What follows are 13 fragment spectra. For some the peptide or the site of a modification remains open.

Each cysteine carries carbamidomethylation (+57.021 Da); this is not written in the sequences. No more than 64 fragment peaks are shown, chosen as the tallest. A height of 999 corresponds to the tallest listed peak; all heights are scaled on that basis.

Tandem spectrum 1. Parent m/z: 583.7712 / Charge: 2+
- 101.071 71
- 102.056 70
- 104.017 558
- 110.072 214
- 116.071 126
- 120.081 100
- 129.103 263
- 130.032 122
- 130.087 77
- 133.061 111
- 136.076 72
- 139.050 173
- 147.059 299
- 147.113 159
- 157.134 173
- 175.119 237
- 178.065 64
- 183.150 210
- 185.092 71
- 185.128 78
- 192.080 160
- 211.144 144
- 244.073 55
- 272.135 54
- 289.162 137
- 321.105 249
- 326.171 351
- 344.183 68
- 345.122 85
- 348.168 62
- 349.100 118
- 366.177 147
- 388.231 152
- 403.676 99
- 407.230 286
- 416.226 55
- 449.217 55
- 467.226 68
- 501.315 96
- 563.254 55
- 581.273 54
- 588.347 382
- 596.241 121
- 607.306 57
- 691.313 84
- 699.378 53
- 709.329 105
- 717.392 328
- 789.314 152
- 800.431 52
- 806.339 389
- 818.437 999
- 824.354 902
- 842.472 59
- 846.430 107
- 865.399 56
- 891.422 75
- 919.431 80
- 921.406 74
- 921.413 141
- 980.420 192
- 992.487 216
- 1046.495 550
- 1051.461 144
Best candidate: no confident match

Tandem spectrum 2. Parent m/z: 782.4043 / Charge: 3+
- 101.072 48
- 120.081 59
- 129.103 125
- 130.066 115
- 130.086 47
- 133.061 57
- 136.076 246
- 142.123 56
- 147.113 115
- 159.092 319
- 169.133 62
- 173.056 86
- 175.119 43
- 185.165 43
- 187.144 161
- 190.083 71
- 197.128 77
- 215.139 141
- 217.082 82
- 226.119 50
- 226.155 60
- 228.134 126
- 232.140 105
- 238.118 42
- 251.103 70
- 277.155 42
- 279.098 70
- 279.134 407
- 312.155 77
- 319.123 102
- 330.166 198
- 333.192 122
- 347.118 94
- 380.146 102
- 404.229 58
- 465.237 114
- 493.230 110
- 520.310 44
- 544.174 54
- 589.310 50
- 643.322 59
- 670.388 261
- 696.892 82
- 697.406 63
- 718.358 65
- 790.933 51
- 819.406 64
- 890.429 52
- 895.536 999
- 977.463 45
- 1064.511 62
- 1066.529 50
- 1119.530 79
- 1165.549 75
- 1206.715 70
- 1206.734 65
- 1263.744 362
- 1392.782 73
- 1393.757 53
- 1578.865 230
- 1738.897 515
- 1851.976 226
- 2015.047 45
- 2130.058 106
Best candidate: none found

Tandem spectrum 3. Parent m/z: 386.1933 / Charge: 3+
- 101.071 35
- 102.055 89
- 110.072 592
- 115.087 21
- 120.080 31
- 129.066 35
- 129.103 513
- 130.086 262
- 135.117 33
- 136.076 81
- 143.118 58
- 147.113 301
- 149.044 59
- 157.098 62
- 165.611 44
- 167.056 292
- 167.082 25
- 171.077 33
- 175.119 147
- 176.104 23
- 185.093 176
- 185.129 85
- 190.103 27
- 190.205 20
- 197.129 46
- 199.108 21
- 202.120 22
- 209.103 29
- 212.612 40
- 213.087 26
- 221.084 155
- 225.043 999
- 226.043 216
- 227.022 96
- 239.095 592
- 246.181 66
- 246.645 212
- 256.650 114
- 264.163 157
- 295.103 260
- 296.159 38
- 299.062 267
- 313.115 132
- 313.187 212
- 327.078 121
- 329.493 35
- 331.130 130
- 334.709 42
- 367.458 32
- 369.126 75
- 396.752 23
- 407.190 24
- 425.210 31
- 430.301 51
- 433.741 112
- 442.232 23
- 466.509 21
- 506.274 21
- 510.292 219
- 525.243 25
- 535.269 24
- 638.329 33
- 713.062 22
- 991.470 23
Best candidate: no confident match

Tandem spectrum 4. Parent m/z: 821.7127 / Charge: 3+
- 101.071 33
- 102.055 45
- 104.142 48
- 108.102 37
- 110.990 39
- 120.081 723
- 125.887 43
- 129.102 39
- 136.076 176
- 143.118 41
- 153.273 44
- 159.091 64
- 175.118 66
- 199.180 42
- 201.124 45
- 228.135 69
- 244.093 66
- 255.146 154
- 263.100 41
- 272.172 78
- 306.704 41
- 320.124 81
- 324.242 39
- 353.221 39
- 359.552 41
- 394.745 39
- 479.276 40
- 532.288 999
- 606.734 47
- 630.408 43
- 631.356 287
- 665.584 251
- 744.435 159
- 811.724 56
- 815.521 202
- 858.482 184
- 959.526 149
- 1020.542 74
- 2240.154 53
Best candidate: no reliable match

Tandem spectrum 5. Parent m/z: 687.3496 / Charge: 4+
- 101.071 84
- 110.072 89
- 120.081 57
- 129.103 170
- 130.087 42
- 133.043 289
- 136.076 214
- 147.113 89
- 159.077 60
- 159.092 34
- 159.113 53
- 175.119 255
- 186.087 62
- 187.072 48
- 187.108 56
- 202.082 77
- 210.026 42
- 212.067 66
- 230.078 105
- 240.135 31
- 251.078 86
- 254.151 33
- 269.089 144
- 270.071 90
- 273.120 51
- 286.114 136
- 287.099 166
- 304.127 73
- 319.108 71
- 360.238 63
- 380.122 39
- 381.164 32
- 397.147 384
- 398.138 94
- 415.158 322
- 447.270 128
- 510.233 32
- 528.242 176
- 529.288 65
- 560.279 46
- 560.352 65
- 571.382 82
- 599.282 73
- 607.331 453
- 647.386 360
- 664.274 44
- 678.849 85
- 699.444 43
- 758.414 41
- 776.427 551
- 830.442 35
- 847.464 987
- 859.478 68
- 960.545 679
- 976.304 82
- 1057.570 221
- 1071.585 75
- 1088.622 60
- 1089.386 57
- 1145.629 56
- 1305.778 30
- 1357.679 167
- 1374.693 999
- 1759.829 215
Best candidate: none found

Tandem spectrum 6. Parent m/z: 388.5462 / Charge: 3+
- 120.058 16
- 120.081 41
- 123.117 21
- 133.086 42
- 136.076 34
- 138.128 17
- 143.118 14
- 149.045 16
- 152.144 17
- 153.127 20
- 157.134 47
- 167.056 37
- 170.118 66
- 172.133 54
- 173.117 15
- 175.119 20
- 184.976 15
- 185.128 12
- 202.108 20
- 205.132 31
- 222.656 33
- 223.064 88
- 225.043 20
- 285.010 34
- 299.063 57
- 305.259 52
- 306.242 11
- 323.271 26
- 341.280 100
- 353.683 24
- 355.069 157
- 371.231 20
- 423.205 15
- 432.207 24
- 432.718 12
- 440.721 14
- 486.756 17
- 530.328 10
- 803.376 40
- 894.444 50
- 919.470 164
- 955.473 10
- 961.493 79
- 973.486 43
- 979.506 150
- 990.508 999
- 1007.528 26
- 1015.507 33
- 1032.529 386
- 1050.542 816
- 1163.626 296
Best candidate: unassigned

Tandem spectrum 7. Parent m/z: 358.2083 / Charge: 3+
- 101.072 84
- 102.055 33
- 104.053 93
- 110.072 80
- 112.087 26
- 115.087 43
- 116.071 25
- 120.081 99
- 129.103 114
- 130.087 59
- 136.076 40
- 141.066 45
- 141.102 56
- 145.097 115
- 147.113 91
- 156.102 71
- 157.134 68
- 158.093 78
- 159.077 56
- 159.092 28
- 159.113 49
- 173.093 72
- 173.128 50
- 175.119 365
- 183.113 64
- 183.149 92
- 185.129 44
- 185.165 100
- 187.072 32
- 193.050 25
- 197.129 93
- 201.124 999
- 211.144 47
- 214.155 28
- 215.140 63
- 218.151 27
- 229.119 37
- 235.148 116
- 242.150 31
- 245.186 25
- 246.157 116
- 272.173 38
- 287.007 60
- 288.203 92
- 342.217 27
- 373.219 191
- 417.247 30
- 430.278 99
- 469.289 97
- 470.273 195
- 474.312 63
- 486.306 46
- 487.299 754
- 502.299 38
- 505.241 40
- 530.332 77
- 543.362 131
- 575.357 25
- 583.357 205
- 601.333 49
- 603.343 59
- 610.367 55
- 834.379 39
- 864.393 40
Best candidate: unidentified

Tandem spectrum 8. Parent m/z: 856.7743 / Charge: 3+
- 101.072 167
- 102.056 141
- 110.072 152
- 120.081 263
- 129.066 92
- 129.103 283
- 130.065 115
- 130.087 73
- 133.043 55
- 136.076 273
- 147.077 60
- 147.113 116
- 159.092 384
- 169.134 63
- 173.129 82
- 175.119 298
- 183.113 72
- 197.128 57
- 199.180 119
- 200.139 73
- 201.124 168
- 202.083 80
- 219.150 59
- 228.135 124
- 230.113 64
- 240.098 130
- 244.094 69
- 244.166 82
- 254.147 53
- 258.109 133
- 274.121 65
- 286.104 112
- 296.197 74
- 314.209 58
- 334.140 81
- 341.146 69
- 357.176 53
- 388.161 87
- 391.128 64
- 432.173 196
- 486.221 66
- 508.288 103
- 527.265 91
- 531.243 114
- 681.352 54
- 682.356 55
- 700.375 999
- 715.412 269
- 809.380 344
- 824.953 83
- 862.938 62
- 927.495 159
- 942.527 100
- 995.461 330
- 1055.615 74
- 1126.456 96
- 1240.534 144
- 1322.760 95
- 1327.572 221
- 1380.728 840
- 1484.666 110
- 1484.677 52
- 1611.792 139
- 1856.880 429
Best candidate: no peptide assigned

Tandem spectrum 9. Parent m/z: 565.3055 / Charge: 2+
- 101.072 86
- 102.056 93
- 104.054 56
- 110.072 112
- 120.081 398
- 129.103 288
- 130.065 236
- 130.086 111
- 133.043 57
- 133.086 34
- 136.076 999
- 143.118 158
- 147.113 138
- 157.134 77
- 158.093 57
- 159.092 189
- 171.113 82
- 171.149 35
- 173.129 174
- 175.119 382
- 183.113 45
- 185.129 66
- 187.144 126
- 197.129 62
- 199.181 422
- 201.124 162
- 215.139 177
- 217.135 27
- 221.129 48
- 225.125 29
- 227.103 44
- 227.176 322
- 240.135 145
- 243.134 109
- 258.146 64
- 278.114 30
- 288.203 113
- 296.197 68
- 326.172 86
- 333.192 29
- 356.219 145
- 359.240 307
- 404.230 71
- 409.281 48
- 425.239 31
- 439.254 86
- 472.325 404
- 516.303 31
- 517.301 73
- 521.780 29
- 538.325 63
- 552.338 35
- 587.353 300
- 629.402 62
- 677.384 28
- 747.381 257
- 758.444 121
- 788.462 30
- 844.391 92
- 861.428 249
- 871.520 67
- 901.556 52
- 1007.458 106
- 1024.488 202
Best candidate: no peptide assigned

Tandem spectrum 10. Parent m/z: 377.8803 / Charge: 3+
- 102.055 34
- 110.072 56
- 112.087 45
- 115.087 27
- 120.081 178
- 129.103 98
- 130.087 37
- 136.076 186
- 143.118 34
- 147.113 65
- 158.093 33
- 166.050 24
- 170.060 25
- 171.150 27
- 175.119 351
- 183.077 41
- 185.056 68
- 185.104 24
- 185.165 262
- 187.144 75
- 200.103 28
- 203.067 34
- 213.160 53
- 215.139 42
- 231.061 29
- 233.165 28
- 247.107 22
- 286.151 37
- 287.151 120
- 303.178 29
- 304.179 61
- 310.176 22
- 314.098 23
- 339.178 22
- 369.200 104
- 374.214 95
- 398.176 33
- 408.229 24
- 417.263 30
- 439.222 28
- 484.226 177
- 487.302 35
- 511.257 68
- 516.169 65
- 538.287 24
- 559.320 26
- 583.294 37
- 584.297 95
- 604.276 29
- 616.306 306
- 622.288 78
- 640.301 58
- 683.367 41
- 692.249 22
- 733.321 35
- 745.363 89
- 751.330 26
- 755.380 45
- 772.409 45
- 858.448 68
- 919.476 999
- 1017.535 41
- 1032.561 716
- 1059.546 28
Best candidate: VLFRPQTDR
Posterior probability: 0.80
Other contenders: another sequence or form (confidence 0.20)
Marked peaks: Imm-R-NH3 = 112.087 | Imm-F = 120.081 | y_1-NH3+ = 158.093 | y_1+ = 175.119 | a_2+ = 185.165 | b_2+ = 213.160 | FR internal = 304.179 | LFR internal = 417.263 | y_5+ = 616.306 | y_6-NH3+ = 755.380 | y_6+ = 772.409 | y_7+ = 919.476 | y_8+ = 1032.561

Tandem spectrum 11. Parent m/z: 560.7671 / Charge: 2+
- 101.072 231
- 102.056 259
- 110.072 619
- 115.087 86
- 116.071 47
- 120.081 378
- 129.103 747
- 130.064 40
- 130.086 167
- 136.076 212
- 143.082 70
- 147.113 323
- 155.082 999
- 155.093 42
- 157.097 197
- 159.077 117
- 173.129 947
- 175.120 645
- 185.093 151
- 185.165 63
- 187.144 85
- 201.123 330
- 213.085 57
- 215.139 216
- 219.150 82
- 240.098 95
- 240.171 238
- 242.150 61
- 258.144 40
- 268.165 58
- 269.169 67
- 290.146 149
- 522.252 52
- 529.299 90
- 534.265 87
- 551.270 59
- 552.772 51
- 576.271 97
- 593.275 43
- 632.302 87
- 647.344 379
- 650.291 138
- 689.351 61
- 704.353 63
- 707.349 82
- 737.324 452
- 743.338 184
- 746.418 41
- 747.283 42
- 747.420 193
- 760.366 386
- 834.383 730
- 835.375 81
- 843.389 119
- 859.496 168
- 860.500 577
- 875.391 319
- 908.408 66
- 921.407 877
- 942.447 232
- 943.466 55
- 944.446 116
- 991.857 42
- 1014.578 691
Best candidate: none found

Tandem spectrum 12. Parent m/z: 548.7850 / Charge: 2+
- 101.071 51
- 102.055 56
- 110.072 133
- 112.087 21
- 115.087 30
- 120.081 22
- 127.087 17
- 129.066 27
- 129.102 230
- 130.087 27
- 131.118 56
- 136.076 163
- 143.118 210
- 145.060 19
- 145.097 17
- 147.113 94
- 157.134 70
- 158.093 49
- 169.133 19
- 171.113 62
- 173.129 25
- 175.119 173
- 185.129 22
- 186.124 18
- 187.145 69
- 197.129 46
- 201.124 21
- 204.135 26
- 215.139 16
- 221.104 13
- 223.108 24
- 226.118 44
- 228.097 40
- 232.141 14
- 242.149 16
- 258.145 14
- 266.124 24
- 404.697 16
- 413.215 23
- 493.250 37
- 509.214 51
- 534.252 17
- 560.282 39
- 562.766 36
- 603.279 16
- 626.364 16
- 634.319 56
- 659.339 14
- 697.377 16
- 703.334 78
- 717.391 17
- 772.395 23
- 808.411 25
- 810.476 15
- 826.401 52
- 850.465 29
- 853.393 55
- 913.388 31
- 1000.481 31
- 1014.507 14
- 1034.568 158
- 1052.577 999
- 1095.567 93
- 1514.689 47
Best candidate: no confident match

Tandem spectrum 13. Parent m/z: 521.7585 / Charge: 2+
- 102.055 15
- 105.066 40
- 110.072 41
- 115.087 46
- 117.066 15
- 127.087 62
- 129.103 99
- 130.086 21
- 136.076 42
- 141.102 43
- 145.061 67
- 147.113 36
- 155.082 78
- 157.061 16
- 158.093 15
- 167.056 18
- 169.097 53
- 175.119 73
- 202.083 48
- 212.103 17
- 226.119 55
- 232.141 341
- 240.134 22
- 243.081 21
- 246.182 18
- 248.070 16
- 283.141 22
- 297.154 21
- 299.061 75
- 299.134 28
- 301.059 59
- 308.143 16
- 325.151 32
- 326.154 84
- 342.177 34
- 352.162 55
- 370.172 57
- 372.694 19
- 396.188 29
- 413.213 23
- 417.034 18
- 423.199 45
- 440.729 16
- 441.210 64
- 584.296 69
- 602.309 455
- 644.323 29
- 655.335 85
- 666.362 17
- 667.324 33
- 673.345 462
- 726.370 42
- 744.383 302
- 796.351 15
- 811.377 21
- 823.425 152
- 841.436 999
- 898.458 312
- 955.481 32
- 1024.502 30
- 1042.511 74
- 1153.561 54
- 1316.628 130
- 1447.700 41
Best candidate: none found

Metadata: Sample: Trypanosoma brucei. enzyme=trypsin. Acquired on Q Exactive. Fragment m/z values are singly charged equivalents where a charge could be assigned, and as recorded otherwise.